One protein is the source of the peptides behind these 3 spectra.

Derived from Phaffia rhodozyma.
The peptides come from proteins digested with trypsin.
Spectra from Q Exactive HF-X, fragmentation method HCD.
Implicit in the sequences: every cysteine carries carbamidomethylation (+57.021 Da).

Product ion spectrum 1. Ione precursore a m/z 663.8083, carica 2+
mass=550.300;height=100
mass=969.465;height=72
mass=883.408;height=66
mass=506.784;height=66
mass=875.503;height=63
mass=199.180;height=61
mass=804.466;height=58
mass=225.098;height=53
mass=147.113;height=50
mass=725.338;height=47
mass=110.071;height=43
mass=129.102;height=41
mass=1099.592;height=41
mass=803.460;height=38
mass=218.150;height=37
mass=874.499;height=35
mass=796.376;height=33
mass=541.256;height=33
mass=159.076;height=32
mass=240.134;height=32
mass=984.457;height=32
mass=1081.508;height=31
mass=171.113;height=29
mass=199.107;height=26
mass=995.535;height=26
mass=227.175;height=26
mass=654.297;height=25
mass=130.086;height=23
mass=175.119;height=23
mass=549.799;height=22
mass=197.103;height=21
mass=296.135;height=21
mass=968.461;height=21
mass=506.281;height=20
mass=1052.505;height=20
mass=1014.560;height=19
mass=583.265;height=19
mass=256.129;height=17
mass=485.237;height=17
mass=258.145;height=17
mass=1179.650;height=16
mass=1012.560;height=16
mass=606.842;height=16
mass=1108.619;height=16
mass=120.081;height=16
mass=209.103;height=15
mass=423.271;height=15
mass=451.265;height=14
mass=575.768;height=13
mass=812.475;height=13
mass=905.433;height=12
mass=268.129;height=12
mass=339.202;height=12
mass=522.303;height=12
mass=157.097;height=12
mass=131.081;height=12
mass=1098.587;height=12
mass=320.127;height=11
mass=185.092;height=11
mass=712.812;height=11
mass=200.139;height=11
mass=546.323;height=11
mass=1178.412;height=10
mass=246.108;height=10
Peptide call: SASPTSAAACFTR [0.99]
Annotated peaks:
- immonium F, 120.081
- a2, 131.081
- b2, 159.076
- y1, 175.119
- b3, 246.108
- internal ASP, 256.129
- y10++, 541.256
- y11-H2O++, 575.768
- y4, 583.265
- y5, 654.297
- y6, 725.338
- y7, 796.376
- y8, 883.408
- y9, 984.457
- y10, 1081.508

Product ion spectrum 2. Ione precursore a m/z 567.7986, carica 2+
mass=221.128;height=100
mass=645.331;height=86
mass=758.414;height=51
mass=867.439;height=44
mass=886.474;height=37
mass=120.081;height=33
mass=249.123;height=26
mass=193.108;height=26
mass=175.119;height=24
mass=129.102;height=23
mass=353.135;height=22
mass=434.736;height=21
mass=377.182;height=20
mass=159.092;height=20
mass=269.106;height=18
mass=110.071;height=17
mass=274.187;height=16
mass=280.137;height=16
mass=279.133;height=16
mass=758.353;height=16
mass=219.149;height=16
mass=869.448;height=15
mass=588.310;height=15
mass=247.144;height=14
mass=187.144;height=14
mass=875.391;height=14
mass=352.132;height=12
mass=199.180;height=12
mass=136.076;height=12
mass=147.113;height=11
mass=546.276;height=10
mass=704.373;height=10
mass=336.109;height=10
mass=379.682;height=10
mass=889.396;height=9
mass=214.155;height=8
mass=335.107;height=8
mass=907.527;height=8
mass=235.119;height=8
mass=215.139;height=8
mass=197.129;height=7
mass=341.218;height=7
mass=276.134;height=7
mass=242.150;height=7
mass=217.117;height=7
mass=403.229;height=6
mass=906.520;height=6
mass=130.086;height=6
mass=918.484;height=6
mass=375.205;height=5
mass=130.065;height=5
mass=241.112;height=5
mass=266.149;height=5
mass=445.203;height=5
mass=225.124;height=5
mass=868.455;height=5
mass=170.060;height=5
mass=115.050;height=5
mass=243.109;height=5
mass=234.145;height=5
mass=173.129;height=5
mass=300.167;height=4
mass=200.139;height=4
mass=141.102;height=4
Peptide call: TFQLGGQEVR [0.99]
Annotated peaks:
- internal GG, 115.050
- immonium F, 120.081
- y1, 175.119
- internal QL-CO, 214.155
- a2, 221.128
- internal QL, 242.150
- internal GGQ, 243.109
- b2, 249.123
- y2, 274.187
- internal FQ, 276.134
- b3, 377.182
- y3, 403.229
- y8-H2O++, 434.736
- y5, 588.310
- y6, 645.331
- y7, 758.414
- y8-H2O, 868.455
- y8-NH3, 869.448
- y8, 886.474

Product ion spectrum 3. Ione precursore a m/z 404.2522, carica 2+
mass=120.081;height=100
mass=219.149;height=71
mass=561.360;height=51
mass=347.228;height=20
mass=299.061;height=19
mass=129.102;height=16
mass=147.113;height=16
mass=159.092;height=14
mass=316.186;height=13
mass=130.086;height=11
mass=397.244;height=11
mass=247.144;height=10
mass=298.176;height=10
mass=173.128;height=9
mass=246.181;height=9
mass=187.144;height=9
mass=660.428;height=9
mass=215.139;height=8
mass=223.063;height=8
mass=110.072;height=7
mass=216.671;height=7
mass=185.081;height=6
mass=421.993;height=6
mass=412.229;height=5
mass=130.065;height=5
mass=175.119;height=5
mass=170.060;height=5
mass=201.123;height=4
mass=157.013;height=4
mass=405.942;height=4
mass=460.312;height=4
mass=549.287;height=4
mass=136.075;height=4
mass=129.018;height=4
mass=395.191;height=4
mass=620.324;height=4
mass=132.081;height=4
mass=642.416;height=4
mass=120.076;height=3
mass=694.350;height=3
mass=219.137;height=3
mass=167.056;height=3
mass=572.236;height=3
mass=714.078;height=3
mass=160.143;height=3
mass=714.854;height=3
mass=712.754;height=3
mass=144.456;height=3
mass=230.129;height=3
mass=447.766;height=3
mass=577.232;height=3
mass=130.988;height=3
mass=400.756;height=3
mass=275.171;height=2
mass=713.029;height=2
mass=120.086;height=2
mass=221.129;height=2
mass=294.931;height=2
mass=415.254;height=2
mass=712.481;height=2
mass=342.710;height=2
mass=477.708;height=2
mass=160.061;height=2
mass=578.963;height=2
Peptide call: FVTITVK [0.99]
Annotated peaks:
- immonium F, 120.081
- y1-H2O, 129.102
- y1-NH3, 130.086
- y1, 147.113
- internal VT-CO, 173.128
- internal TI-CO, 187.144
- internal VT, 201.123
- internal TI, 215.139
- a2, 219.149
- y2, 246.181
- b2, 247.144
- internal TIT-H2O, 298.176
- internal TIT, 316.186
- y3, 347.228
- internal VTIT, 415.254
- y4, 460.312
- y5, 561.360
- y6-H2O, 642.416
- y6, 660.428

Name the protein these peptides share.
Arginine biosynthesis bifunctional protein ArgJ, mitochondrial (A0A0F7SVU0).

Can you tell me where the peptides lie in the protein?
SASPTSAAACFTR (73-85), TFQLGGQEVR (206-215), FVTITVK (334-340).

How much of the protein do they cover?
30 of 468 residues covered (6%).